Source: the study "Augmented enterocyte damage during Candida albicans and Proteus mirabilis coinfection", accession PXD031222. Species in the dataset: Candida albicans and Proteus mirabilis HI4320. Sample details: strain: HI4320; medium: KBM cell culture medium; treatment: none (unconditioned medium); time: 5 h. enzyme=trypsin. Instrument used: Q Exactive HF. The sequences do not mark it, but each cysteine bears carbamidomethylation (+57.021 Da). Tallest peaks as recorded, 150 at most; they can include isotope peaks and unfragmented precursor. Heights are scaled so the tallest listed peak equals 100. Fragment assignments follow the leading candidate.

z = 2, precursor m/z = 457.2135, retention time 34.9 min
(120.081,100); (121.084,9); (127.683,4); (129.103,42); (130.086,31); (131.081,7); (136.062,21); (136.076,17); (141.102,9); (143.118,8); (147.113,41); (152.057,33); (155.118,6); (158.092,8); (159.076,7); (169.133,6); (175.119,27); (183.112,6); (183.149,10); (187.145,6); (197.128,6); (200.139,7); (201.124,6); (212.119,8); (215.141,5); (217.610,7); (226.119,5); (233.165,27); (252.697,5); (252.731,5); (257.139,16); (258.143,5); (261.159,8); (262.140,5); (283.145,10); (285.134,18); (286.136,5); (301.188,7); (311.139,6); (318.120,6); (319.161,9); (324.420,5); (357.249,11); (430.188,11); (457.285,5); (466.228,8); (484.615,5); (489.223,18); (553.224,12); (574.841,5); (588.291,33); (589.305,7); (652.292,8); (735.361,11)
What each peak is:
120.081  F immonium
129.103  y(1)-H2O
147.113  y(1)
130.086  y(1)-NH3
285.134  b(2)
136.076  Y immonium
257.139  a(2)
430.188  b(3)-H2O
121.084  F immonium iso1
319.161  y(3)
466.228  y(4)
652.292  b(5)
262.140  y(2)
286.136  b(2) iso1
258.143  a(2) iso1
Match: HFYFGDK, probability 99%
PTMs: none; Elemental formula: C45H56N10O11; Mass error: -0.6 ppm; Explained intensity: 46%; Backbone bonds with an ion: 5 of 6; Protein match: Oxidoreductase, Fe-S subunit (PMI0070, B4EU07); Residues: 99-105; Protein's organism: Proteus mirabilis; Neutral mass: 912.412 Da